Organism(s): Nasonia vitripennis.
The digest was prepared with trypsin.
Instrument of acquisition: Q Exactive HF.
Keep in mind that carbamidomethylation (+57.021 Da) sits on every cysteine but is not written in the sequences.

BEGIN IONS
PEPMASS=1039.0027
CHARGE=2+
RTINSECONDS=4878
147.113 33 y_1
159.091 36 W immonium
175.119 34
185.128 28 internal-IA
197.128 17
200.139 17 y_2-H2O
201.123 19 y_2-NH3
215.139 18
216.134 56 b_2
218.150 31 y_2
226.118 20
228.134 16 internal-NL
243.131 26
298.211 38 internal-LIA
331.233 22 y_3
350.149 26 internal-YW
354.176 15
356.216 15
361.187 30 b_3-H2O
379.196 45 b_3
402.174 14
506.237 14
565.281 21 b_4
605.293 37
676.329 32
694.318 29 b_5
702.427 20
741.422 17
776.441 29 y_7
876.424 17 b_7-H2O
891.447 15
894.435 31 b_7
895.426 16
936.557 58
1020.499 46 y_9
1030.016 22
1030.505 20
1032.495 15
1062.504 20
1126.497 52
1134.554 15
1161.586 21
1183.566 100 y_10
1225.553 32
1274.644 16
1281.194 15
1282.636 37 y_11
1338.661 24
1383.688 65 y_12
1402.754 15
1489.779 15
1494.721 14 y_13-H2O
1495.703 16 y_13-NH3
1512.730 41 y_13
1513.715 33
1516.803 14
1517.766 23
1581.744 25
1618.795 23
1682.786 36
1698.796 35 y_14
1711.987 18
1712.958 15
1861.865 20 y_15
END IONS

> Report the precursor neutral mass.
2075.991 Da, the result of (m/z minus 1.00728) times 2.

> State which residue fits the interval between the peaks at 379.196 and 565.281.
The gap amounts to 186.085; the matching residue is tryptophan (W) at residue mass 186.079.

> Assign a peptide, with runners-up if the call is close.
#1 SKYWETVYEDSMNLIAK, firm

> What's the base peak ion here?
The signal at m/z 1183.566 is annotated y_10: the last 10 residues (YEDSMNLIAK), charge 1+.

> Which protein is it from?
Citrate synthase (A0A7M7QBU2), residues 191 to 207 (other genes whose proteins hold it: 1).

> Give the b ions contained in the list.
b2, b3, b4, b5 and b7.

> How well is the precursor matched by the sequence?
The error is +1.7 ppm relative to the theoretical m/z of 1039.0010.